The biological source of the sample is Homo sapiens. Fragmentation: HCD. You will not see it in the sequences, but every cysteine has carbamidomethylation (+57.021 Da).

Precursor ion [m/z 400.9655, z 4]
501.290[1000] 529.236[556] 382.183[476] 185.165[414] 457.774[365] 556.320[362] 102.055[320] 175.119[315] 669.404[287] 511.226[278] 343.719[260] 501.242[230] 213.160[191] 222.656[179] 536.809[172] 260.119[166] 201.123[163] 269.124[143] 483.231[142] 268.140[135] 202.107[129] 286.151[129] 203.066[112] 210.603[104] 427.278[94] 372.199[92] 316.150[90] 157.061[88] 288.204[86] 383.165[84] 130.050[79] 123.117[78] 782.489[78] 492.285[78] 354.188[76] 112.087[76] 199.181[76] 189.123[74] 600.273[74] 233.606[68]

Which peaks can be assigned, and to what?
  175.119 y1 +R
  288.204 y2 +L
  222.656 y3 2+ +R
  343.719 y5 2+ +LE
  457.774 y7 2+ +DL
  501.290 y8 2+ +S
  536.809 y9 2+ +A
  286.151 b2 +ER
  529.236 b4 +NE
  600.273 b5 +A
  427.278 y3-NH3
  556.320 y4-NH3
  669.404 y5-NH3
  782.489 y6-NH3
  492.285 y8-H2O 2+
  268.140 b2-H2O
  269.124 b2-NH3
  382.183 b3-H2O
  383.165 b3-NH3
  511.226 b4-H2O
  102.055 a1
  372.199 a3
  501.242 a4
  203.066 internal SD
  316.150 internal SDL
  112.087 imm R-NH3

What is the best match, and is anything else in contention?
ERNEASDLLERLR
Confidence: 99%
Close rivals: none

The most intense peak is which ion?
m/z 501.290 is due to y8 2+, that is, the last 8 residues (SDLLERLR), charge 2+.

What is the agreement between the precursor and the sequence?
The calculated m/z is 400.9655, so the error is 0.0 ppm.

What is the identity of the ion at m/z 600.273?
You are looking at b5 at m/z 600.273, which corresponds to the first 5 residues (ERNEA), charge 1+.